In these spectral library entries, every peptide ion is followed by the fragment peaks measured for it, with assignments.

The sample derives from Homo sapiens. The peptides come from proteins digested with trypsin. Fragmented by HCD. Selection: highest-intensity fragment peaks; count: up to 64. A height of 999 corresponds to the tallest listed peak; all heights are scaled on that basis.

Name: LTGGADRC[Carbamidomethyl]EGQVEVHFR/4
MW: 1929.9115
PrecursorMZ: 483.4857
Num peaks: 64
101.0713 342 Imm-Q
102.0553 204 Imm-E
110.0715 498 Imm-H
113.0712 76
120.0808 238 Imm-F
125.1075 119
129.0658 132
129.1022 675
130.0863 133
131.0813 103
136.0755 999
141.0655 142
142.1226 367
143.1172 118
147.1126 186
152.1070 167
159.0766 146
169.0607 81
169.1331 92
171.0760 72
173.1278 67
175.1188 396 y1
183.1124 94
186.0866 135 internal GGA
187.1439 354 a2
195.0890 111
197.1280 132 b2-H2O
201.1229 95
215.1384 176 b2
216.0971 66 internal TGG
230.1262 156 y3++
240.1336 100
242.1140 66
248.1602 181
279.6601 73 y4++
285.6372 72
308.1465 110
319.1978 87
322.1866 238 y2
367.1352 97
420.2454 86
442.2179 81 y3-NH3
452.2254 145
459.2456 336 y3
462.2023 69
480.2192 374
507.2760 286
558.3145 405 y4
615.2885 81
643.2797 171
669.3431 79 y5-H2O
677.3824 315
687.3557 574 y5
718.2849 69
746.2844 150
786.4245 291 y6
788.4164 135
803.3011 113
830.3796 94 y14++
858.8931 100 y15++
859.3936 117 y15++ isotope
904.3576 72
931.3647 185
1032.4147 80
Estimated confidence: 99%

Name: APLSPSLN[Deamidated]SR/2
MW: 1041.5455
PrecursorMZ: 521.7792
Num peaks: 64
110.0716 46
120.0809 30
129.1023 258
130.0863 81
141.1022 325 a2
147.1127 129
157.0973 39 internal SP-CO
159.0917 36
167.0553 71
169.0971 447 b2
173.1283 48 internal LS-CO
175.1189 63 y1
183.1491 280 internal PL-CO
185.0922 32 internal SP
199.1807 31
201.1232 73 internal LS
211.1438 209 internal PL
215.1391 37
223.0639 28
230.1499 34
240.1337 37
248.1604 137
256.1286 42
258.1456 30
262.1507 585 y2
264.1705 99 b3-H2O
280.1652 62 internal PLS-H2O
282.1807 126 b3
283.1396 27
286.1937 56
298.1760 203 internal PLS
299.0617 184
301.0595 224
337.6764 108 y6++
341.2180 61 a4
346.9730 51
351.2022 110 b4-H2O
361.0262 32
361.2441 119
369.2128 204 b4
372.1885 65 y7-H2O++
377.1751 33 y3
381.1957 40 y7++
413.2031 57 internal PSLN[Deamidated]
417.0336 68
477.2598 44 y9-H2O++
486.2620 166 y9++
500.2354 29 internal PSLN[Deamidated]S
571.3814 44
577.2939 85 y5
597.7625 38
614.2408 28
656.3381 29 y6-H2O
657.3249 28 y6-NH3
673.3627 131
674.3468 999 y6
719.7817 32
743.3682 37 y7-H2O
755.3211 35
760.3951 98
761.3786 808 y7
873.4780 55
874.4629 467 y8
971.5132 28 y9
Estimated confidence: 99%